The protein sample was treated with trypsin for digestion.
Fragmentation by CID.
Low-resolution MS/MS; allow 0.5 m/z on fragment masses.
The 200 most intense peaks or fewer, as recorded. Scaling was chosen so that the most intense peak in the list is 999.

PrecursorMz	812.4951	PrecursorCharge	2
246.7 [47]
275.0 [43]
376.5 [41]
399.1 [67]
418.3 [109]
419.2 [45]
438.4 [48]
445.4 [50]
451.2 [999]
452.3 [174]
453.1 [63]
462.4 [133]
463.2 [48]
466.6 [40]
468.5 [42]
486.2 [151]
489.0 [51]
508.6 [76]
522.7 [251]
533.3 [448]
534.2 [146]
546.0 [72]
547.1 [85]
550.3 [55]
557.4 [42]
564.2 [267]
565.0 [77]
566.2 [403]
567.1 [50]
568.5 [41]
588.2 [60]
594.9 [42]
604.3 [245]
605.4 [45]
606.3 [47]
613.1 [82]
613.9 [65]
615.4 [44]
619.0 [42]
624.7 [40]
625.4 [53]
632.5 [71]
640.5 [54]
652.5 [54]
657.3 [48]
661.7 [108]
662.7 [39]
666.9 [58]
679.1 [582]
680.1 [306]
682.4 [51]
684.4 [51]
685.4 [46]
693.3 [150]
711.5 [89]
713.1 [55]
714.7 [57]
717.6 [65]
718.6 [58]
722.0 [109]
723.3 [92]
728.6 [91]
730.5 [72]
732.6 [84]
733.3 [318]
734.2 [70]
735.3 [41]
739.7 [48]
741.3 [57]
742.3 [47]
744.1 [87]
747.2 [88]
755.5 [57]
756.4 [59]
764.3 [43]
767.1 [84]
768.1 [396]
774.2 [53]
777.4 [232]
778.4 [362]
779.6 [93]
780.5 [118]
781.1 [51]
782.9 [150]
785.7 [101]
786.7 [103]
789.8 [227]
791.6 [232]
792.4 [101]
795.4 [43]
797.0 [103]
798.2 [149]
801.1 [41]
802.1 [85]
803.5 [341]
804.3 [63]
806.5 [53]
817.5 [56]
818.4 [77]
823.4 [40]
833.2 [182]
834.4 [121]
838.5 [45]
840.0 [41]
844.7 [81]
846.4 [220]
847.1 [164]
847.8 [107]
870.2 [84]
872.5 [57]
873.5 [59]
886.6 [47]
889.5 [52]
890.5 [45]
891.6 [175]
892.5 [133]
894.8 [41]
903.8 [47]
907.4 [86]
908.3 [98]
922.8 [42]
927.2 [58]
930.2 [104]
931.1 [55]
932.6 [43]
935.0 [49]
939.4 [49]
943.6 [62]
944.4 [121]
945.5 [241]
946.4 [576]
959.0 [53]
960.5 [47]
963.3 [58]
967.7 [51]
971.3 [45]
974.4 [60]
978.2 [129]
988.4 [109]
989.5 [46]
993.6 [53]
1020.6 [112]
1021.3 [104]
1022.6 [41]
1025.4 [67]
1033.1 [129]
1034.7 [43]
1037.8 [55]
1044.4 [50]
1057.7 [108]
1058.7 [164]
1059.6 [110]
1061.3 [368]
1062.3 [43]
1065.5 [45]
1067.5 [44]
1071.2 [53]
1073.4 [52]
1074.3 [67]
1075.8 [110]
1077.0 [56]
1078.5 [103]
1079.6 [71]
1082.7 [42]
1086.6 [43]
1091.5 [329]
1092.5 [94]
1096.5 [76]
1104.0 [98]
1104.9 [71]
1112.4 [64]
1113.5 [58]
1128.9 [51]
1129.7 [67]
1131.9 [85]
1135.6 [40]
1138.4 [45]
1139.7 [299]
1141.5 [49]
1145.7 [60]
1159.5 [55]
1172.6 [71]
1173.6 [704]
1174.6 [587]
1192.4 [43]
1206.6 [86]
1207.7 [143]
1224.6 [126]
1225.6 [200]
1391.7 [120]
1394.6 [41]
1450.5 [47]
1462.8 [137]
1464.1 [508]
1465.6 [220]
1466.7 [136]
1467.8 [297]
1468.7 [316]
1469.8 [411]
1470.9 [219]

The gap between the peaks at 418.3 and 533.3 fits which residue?
Gap 115.0: aspartate (D), residue mass 115.0.

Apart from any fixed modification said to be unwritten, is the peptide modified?
Yes, the following: an iTRAQ 8-plex tag on the N-terminus and an iTRAQ 8-plex tag on K9.

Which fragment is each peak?
* 451.2 = y1+
* 566.2 = y2+
* 778.4 = y4+
* 891.6 = y5+
* 1020.6 = y6+
* 1091.5 = y7+
* 1206.6 = y8+
* 418.3 = b1+
* 533.3 = b2+
* 604.3 = b3+
* 733.3 = b4+
* 846.4 = b5+
* 945.5 = b6+
* 1058.7 = b7+
* 1173.6 = b8+
* 873.5 = y5-H2O+
* 803.5 = precursor-H2O++
* 452.3 = y1+ iso1
* 534.2 = b2+ iso1
* 567.1 = y2+ iso1
* 605.4 = b3+ iso1
* 734.2 = b4+ iso1
* 779.6 = y4+ iso1
* 1059.6 = b7+ iso1
* 1092.5 = y7+ iso1
* 1174.6 = b8+ iso1

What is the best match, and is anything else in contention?
(+304.21)-LDAELVLDK(+304.21)
Match confidence: very strong
Also possible: nothing close

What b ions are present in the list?
b1, b2, b3, b4, b5, b6, b7 and b8.

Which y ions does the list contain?
y1, y2, y4, y5, y6, y7 and y8.

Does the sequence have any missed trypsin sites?
No missed sites.